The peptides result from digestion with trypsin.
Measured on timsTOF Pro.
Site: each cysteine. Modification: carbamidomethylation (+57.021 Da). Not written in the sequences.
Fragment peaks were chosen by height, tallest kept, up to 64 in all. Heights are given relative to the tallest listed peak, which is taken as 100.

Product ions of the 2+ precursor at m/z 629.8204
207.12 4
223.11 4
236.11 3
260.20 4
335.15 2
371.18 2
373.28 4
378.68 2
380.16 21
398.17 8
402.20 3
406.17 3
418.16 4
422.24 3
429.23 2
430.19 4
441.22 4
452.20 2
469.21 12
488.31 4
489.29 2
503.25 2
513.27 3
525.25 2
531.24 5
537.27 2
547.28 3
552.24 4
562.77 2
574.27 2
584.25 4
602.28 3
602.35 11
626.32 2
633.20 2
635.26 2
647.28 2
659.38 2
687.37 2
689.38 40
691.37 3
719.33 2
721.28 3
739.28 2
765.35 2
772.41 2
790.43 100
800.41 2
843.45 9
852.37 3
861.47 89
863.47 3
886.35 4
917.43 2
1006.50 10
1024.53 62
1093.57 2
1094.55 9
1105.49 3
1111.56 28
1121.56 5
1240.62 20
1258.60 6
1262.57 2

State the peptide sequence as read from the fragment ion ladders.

For precursor m/z 629.8204 and charge 2+: neutral mass 1257.626 Da.

The y series goes from the C-terminus, and its starting value is water plus a proton (19.018):
y2 260.20: +241.18 = tentatively K + L/I, order unknown
y3 373.28: +113.08 = L/I
y4 488.31: +115.03 = D
y5 602.35: +114.04 = N
y6 689.38: +87.03 = S
y7 790.43: +101.05 = T
y8 861.47: +71.04 = A
y9 1024.53: +163.06 = Y
y10 1111.56: +87.03 = S
Last y ion to whole peptide (MH+): 147.07 = F

Starting from a proton (1.007), the b series reads from the N-terminus:
b? 398.17: +397.16 = a gap that this step does not resolve
b? 469.21: +71.04 = A
b? 886.35: +417.14 = a gap that this step does not resolve
From: last b ion; to: whole peptide (MH+ - H2O); difference: 354.27 = a gap that this step does not resolve

Result: FSYATSNDL[241.18], incomplete where a mass is shown. Read L as L or I.

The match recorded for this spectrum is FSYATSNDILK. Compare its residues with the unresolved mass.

LK weighs 241.179, for the gap of 241.18.
Calculated mass 1257.624 Da; observed 1257.626 Da.

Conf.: very high
Fragment assignments: [(207.12, "a(2)"), (260.20, "y(2)"), (373.28, "y(3)"), (380.16, "b(3)-H2O"), (398.17, "b(3)"), (422.24, "y(8)-H2O++"), (430.19, "int(SNDI)"), (441.22, "a(4)"), (469.21, "b(4)"), (488.31, "y(4)"), (547.28, "y(10)-H2O++"), (552.24, "b(5)-H2O"), (602.35, "y(5)"), (689.38, "y(6)"), (772.41, "y(7)-H2O"), (790.43, "y(7)"), (843.45, "y(8)-H2O"), (861.47, "y(8)"), (886.35, "b(8)"), (1006.50, "y(9)-H2O"), (1024.53, "y(9)"), (1093.57, "y(10)-H2O"), (1094.55, "y(10)-NH3"), (1111.56, "y(10)")]